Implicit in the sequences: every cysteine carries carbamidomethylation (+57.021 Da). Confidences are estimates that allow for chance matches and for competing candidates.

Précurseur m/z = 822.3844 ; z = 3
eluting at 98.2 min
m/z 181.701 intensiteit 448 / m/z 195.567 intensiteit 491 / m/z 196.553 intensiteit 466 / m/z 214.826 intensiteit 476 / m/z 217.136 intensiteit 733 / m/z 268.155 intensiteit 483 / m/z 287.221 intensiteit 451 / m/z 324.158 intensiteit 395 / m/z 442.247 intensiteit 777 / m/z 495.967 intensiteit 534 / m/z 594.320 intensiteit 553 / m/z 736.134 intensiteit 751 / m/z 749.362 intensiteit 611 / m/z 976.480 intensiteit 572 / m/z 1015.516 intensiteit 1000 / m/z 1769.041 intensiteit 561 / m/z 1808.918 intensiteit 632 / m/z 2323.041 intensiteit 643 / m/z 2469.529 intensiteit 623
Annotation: 976.480: y(8), 749.362: b(7), 217.136: a(2)
Potential peptides:
1) MIAAAQYYSSGSSTAVELTEEEK (60%)
Measured neutral mass: 2464.131 Da

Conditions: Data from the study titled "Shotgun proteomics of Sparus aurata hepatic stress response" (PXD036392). The specimen is from Sparus aurata. enzyme=trypsin. The instrument in this experiment was Q Exactive.